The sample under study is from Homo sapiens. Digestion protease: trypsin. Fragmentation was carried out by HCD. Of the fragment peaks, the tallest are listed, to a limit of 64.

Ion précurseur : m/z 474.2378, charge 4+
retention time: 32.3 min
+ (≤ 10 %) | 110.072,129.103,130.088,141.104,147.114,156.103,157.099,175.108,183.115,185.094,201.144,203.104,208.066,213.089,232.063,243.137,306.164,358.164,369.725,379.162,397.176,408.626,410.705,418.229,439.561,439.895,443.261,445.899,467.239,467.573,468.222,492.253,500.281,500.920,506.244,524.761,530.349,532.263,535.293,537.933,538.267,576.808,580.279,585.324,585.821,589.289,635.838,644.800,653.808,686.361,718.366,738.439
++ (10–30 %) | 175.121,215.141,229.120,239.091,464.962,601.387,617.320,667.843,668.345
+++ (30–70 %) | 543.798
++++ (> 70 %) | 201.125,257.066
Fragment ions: 175.121: y(1); 530.349: y(4); 601.387: y(5); 738.439: y(6); 369.725: y(6)++; 443.261: y(7)++; 500.281: y(8)++; 543.798: y(9)++; 617.320: y(10)++; 667.843: y(11)++; 718.366: y(12)++; 229.120: b(2); 358.164: b(3); 535.293: y(9)-NH3++; 635.838: y(11)-CH4SO++; 201.125: a(2); 175.108: int(TT-CO); 185.094: int(TT-H2O); 203.104: int(TT); 215.141: int(IE-CO); 243.137: int(IE); 110.072: imm. H; 668.345: y(11)++ isotope
Best hit: DIETTTM[Oxidation]SNFHAQVKR
Confidence: 99%
Mods: oxidation on M7 | Error: +9.0 ppm | Protein: Lysine-specific demethylase RSBN1L (RSBN1L, Q6PCB5) | Organism: Homo sapiens